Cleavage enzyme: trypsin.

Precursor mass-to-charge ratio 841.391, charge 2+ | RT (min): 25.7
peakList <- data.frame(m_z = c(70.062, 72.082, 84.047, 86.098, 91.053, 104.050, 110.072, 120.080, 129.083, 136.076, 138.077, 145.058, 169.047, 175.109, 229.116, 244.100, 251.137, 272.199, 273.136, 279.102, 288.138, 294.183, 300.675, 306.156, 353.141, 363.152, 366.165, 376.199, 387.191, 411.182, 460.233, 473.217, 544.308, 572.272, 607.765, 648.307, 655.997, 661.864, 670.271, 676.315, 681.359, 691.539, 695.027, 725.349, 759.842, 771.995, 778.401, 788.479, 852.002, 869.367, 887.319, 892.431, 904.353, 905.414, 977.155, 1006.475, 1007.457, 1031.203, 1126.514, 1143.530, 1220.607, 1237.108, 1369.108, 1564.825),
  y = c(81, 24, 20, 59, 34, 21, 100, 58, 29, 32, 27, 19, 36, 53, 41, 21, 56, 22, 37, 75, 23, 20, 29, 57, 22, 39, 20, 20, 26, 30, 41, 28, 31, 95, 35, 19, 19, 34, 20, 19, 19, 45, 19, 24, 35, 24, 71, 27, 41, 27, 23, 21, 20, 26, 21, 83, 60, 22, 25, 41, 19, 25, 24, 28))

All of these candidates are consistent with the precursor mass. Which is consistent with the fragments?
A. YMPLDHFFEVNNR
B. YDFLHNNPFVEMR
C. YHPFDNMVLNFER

YDFLHNNPFVEMR, labeled B.

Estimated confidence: confident, 99%
Peak identities:
  70.062 immonium P
  72.082 immonium V
  84.047 immonium E-H2O
  86.098 immonium L/I
  104.050 immonium M
  110.072 immonium H
  120.080 immonium F
  136.076 immonium Y
  229.116 internal-VE
  279.102 b2
  306.156 y2
  473.217 internal-NNPF
  572.272 y9++
  648.307 a5
  676.315 b5
  681.359 y5
  759.842 y12++
  778.401 y6
  892.431 y7
  1006.475 y8
  1126.514 y9-NH3
  1143.530 y9